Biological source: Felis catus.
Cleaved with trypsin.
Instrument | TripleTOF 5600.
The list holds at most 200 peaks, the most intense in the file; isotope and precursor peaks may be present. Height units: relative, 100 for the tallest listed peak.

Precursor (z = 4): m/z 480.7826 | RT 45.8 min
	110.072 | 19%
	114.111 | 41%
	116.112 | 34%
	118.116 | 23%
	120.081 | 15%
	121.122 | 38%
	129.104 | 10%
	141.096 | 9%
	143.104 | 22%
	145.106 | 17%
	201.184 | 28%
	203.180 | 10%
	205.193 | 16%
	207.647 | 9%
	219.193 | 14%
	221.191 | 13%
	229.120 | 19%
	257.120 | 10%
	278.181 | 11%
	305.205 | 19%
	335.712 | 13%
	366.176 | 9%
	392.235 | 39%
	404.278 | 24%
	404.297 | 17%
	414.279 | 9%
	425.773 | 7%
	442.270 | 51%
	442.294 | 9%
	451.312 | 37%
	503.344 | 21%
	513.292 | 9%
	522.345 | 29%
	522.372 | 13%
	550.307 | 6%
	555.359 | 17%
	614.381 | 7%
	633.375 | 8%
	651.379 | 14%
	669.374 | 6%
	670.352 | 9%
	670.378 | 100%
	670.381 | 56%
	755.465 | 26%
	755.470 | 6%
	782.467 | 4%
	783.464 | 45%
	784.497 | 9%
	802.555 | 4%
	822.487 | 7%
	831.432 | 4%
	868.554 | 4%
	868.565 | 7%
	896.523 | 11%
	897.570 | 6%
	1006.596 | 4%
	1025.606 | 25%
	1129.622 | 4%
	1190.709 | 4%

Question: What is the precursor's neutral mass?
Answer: Neutral mass: 1919.101 Da; formula: (m/z − 1.00728) × 4.

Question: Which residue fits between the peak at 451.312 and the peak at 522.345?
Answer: The gap is 71.033, which matches alanine (A), residue mass 71.037.

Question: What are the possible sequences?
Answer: [iTRAQ8plex]-HLDLIEMLEAK[iTRAQ8plex]
Confidence: almost certain, 99%

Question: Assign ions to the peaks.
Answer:
mz,ion
451.31,y1
522.35,y2
442.27,b1
555.36,b2
278.18,b2^2
670.38,b3
783.46,b4
392.24,b4^2
1025.61,b6
513.29,b6^2
633.38,y3-H2O
414.28,a1
755.47,a4
110.07,imm. H
114.11,tag reporter
116.11,tag reporter
118.12,tag reporter
121.12,tag reporter

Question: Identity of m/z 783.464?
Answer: The peak at m/z 783.464 comes from b4, that is, the first 4 residues (HLDL), charge 1+.

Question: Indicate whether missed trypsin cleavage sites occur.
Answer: Count: 0.